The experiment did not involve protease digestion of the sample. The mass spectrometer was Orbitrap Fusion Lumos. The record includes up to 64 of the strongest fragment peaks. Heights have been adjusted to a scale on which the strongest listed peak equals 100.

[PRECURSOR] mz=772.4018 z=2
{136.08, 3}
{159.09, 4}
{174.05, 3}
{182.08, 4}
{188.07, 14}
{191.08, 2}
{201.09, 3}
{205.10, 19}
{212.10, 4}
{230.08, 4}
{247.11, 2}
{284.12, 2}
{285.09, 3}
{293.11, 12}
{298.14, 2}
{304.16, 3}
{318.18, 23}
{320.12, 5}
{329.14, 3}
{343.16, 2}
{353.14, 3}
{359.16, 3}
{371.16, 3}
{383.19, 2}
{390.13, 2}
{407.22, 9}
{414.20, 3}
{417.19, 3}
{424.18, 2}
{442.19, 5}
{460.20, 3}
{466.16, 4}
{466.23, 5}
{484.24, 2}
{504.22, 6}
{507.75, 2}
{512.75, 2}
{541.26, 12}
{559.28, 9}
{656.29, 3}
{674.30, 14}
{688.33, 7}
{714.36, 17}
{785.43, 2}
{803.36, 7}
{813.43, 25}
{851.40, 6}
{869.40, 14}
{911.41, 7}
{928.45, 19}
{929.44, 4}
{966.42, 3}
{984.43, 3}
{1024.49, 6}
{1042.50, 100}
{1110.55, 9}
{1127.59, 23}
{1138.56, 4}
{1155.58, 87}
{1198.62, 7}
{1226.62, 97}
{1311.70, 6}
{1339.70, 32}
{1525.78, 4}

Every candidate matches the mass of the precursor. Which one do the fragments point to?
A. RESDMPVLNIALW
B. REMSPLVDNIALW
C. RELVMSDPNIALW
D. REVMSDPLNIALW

It's B: REMSPLVDNIALW.

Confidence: 99%
Explained peaks: y1 +W (205.10); y2 +L (318.18); b3 +REM (417.19); b4 +S (504.22); b6 +PL (714.36); b7 +V (813.43); b7^2 (407.22); b8 +D (928.45); b9 +N (1042.50); b10 +I (1155.58); b11 +A (1226.62); b12 +L (1339.70); b9-H2O (1024.49); b9-H2O^2 (512.75); b10-NH3 (1138.56); a7 (785.43); a10 (1127.59); a11 (1198.62); a12 (1311.70); internal DN (230.08); internal VDN (329.14); internal DNI (343.16); internal DNIA (414.20); immonium W (159.09)